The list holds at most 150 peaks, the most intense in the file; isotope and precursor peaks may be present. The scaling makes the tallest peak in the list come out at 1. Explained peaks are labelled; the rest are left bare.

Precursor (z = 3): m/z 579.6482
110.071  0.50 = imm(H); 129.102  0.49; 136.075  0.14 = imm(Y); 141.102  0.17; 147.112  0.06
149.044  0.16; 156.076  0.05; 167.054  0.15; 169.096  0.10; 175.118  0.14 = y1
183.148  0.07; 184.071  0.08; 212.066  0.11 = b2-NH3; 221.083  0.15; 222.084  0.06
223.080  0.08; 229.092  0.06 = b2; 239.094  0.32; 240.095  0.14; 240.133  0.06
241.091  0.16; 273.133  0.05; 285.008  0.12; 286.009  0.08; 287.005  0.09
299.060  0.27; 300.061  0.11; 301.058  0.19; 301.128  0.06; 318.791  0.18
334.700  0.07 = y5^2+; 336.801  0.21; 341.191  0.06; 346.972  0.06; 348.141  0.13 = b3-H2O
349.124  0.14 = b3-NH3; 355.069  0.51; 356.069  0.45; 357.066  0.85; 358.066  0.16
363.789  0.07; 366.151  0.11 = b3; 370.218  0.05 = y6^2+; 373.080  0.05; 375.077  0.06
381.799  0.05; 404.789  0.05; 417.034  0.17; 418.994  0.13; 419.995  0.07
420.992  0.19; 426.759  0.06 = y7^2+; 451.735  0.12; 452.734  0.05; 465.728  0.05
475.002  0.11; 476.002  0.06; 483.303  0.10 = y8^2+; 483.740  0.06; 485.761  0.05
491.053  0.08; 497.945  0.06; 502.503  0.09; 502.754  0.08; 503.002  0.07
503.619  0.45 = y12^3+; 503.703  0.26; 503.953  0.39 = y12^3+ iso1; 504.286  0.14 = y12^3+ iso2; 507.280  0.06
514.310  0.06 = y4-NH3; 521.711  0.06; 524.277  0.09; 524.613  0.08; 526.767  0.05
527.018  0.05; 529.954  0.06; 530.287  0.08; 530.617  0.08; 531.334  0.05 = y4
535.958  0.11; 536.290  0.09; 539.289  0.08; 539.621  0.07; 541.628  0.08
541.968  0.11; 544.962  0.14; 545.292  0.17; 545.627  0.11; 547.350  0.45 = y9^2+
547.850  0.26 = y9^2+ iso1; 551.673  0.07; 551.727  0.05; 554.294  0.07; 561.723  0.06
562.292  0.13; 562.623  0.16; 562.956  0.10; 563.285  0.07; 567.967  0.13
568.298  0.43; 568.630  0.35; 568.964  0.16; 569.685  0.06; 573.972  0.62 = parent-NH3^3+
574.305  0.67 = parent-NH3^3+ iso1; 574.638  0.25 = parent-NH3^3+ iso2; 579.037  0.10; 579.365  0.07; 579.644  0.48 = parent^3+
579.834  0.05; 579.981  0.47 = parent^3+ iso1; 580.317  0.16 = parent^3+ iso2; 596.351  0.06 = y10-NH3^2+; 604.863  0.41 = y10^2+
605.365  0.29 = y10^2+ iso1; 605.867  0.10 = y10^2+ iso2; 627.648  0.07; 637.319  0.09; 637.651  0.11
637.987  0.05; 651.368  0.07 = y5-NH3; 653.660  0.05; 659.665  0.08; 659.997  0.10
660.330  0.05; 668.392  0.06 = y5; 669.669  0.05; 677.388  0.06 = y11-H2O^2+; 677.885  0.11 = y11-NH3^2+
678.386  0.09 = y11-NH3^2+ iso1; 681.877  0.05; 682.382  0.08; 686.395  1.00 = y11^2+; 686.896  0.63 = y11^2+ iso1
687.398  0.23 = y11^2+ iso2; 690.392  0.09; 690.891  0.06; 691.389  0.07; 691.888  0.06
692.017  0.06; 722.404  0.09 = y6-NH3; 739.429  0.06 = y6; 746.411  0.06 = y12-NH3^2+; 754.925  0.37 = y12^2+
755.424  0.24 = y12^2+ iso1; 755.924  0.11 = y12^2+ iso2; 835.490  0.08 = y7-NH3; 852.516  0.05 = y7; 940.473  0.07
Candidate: NNHYDKILAHSRIR, 0.99
Elemental formula: C75H121N27O21
Theoretical neutral mass: 1735.9230 Da
Intensity explained: 45%
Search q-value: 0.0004
Source protein: Periostin (POSTN, Q15063)
Residues: 22-35
Species: Homo sapiens
Precursor neutral mass: 1735.923 Da
Order taken from the database: S11-I13

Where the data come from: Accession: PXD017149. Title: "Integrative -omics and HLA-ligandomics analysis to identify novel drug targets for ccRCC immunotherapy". Taxon: Homo sapiens. The sample: material: tumor tissue; clinical group: clear cell renal cell carcinoma; extract: HLA class II peptides (Tü39 and L243 immunoprecipitation). No protease step here; the peptides were measured undigested. Precursors were fragmented using HCD; instrument: LTQ Orbitrap.